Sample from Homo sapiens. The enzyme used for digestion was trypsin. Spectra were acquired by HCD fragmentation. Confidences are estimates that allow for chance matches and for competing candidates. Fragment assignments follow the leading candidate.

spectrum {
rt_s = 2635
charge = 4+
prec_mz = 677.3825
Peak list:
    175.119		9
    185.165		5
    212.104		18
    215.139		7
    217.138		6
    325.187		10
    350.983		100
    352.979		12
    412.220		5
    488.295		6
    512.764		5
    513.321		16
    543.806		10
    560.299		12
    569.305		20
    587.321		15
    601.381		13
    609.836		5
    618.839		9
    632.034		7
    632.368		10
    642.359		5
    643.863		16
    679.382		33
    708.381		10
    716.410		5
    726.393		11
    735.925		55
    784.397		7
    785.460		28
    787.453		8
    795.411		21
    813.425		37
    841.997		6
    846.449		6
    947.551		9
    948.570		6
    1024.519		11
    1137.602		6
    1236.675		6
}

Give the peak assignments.
735.925 y14 2+, 813.425 b7, 679.382 y13 2+, 785.460 y15 2+, 795.411 b7-H2O, 569.305 b10 2+, 212.104 internal-PN, 643.863 y12 2+, 587.321 y11 2+, 601.381 y5, 560.299 b10-H2O 2+, 1024.519 b9, 726.393 b6, 708.381 b6-H2O, 325.187 internal-PNI, 632.368 y18 3+ 13C, 543.806 y10 2+, 947.551 y18 2+, 175.119 y1, 618.839 b11 2+, 787.453 y7, 632.034 y18 3+, 215.139 a2, 841.997 y16 2+, 1137.602 b10, 488.295 y4, 1236.675 b11, 412.220 internal-SPNI, 512.764 b9 2+, 716.410 y6, 609.836 b11-H2O 2+

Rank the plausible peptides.
ELQRQASPNIVIALSGNKADLANKR
Confidence: 0.99